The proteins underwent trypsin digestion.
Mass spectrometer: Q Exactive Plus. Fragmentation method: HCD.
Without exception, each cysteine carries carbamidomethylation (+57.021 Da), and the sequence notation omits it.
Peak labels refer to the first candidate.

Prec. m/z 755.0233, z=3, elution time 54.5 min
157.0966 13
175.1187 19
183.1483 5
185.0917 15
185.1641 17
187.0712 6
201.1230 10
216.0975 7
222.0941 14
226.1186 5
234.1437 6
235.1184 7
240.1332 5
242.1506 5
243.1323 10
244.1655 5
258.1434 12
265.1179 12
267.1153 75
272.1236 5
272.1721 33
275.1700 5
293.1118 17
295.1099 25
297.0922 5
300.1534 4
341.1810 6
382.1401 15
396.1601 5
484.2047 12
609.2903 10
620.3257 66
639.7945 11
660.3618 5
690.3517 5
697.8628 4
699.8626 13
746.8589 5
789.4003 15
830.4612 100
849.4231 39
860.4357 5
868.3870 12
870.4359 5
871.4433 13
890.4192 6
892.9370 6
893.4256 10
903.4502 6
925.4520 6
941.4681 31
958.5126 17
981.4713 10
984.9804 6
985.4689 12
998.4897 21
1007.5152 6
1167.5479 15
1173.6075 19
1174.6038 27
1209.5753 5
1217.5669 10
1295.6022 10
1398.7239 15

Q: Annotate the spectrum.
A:
| m/z | ion |
|---|---|
| 175.12 | y1 +R |
| 272.17 | y2 +P |
| 620.33 | y5 +PNH |
| 830.46 | y7 +PL |
| 958.51 | y8 +Q |
| 1173.61 | y10 +SQ |
| 1398.72 | y13 +GPA |
| 699.86 | y13^2 |
| 849.42 | y16^2 +PSD |
| 892.94 | y17^2 +S |
| 941.47 | y18^2 +P |
| 984.98 | y19^2 +S |
| 295.11 | b2 +MY |
| 382.14 | b3 +S |
| 267.12 | a2 |
| 157.10 | int(SP-28) |
| 185.09 | int(SP) |
| 216.10 | int(SQ) |
| 226.12 | int(QP) |
| 235.12 | int(HP) |
| 272.12 | int(SPS) |
| 484.20 | int(PSPSD) |
| 1174.60 | y10 13C |

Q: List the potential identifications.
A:
- MYSPSPSDGPASQQPLPNHPR, very high, 99%

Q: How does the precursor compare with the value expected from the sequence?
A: The m/z calculates to 755.0235, so the error is -0.3 ppm.

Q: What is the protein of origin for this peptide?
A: Protein transport protein Sec16A (Sec16a, E9QAT4), residues 1026 to 1046.